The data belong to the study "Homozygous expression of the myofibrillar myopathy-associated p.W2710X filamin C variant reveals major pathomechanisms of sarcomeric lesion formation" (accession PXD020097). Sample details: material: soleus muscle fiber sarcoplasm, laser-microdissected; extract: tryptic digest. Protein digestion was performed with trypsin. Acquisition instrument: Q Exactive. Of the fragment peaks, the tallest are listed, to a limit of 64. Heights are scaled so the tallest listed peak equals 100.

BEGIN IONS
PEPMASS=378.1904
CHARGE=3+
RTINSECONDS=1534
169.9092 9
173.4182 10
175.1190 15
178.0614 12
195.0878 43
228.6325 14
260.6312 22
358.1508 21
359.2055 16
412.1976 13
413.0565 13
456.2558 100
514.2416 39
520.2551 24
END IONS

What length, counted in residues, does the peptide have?
The peptide is 10 residues long.

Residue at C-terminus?
R, arginine.

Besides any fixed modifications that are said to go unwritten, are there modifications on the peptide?
Yes. To report: oxidation on M9.

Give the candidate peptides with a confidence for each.
GHYVGVPTM[+15.9949]R
Est. probability: 0.99

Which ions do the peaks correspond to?
175.1190 -> y1; 520.2551 -> y4; 260.6312 -> y4^2; 195.0878 -> b2; 358.1508 -> b3; 514.2416 -> b5; 359.2055 -> y3-CH4SO; 456.2558 -> y4-CH4SO; 228.6325 -> y4-CH4SO^2

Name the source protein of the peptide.
Nebulin (Neb, A0A571BF58), residues 4983 to 4992.

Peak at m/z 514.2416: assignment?
The peak at m/z 514.2416 is the ion b5, which here means the first 5 residues (GHYVG), charge 1+.

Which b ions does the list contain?
b2, b3 and b5.